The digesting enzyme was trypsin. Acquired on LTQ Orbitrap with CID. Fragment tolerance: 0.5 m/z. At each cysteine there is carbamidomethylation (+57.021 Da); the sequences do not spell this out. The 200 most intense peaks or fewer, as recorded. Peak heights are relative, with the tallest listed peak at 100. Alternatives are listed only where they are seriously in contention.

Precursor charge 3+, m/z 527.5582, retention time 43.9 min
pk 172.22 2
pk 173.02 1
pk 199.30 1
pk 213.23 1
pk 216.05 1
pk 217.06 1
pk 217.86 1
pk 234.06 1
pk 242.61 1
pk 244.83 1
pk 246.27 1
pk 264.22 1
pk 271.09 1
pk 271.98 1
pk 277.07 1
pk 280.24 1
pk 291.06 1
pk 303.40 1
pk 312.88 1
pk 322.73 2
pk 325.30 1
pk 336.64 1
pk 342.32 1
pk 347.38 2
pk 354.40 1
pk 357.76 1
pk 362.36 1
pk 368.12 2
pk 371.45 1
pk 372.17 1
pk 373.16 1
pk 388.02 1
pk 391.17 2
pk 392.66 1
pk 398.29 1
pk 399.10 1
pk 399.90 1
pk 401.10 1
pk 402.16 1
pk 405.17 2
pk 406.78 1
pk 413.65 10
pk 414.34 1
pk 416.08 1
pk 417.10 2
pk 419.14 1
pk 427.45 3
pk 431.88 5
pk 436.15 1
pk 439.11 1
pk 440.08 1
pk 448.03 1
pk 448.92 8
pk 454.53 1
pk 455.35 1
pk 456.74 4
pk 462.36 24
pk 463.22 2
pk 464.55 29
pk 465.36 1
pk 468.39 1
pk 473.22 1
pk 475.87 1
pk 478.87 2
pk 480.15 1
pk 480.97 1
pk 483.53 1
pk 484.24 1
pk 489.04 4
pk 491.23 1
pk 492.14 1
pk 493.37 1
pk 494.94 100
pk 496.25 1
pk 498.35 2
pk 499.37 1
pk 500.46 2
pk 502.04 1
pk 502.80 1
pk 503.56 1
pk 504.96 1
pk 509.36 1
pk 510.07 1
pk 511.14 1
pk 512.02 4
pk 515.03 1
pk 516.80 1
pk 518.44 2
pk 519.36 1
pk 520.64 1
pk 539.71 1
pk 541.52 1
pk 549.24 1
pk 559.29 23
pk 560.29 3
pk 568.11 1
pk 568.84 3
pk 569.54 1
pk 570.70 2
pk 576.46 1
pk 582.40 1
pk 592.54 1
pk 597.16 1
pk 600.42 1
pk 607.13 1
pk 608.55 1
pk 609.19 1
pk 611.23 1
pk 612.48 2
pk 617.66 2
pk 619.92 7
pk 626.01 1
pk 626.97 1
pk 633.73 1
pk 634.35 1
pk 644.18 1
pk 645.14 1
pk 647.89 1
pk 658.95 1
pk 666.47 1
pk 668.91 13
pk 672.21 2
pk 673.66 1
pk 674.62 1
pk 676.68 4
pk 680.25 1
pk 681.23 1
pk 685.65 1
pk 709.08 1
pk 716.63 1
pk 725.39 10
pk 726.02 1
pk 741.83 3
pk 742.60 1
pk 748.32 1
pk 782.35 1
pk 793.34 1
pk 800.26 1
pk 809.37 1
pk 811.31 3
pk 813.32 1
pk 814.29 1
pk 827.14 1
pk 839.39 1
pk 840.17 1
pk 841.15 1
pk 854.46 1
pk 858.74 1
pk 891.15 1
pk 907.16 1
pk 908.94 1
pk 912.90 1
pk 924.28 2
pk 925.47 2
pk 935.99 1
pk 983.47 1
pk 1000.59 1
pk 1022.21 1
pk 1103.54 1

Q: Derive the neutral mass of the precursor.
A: 1579.653 Da. Working: subtract the proton mass 1.00728 from the m/z, then multiply by 3.

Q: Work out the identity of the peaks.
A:
462.36  y4+
559.29  y5+ +P
672.21  y6+ +L
725.39  y11++
619.92  y10-H3PO4++
413.65  y10-H3PO4+++
322.73  b5-H3PO4++
811.31  b6-H3PO4+
924.28  b7-H3PO4+
568.84  b9-H3PO4++
668.91  y10++ or b11-H3PO4++
494.94  parent-H3PO4+++
463.22  y4+ isotope

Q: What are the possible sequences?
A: MLRT[+79.9663]CS[+79.9663]LPDLSK (prob. 0.99)

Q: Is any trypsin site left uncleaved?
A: 1 skipped, after R3.

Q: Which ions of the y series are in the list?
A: y4, y5, y6 and y11.

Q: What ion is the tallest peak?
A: The signal at m/z 494.94 corresponds to parent-H3PO4+++, namely the whole peptide after loss of phosphoric acid.